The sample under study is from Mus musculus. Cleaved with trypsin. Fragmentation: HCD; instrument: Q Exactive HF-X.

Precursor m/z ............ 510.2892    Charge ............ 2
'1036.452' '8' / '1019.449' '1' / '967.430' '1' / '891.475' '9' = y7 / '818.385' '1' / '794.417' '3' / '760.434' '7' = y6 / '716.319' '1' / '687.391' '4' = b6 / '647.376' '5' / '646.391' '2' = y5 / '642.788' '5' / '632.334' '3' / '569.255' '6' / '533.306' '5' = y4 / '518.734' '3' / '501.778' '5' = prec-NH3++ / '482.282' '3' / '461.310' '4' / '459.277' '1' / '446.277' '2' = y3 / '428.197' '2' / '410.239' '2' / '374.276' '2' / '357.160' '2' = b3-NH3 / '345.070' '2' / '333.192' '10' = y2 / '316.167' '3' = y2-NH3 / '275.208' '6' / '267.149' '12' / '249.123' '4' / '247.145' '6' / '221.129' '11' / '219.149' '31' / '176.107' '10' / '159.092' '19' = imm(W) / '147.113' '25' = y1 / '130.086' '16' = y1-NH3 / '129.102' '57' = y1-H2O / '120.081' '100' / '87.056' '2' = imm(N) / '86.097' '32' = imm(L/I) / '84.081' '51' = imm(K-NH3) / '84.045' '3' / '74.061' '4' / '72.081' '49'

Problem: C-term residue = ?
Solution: Lysine, i.e. K.

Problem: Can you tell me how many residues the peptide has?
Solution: Number of residues: 8.

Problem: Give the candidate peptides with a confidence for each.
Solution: KMNISLWK
Confidence: firm

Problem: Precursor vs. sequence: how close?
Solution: Using the theoretical m/z of 510.2890, one obtains an error of +0.5 ppm.